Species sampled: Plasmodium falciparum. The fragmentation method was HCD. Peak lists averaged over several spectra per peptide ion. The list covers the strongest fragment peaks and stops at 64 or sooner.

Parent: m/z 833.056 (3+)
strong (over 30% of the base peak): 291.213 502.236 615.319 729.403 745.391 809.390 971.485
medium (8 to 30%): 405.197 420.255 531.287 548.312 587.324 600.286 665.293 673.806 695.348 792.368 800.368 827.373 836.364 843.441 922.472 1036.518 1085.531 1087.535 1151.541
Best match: [+144.1021]-NENLLNENNM[+15.9949]DNINM[+15.9949]QEK[+144.1021]
Confidence: very strong, 99%
Share of listed intensity explained: 85%; Backbone bonds with an ion: 12 of 17
Fragment ions: 291.213 = y1 | 420.255 = y2 | 548.312 = y3 | 695.348 = y4 | 809.390 = y5 | 405.197 = y5²⁺ | 922.472 = y6 | 1036.518 = y7 | 1151.541 = y8 | 502.236 = b3 | 615.319 = b4 | 971.485 = b7 | 1085.531 = b8 | 531.287 = y3-NH3 | 745.391 = y5-CH4SO | 792.368 = y5-NH3 | 1087.535 = y8-CH4SO | 587.324 = a4 | 827.373 = parent-NH3³⁺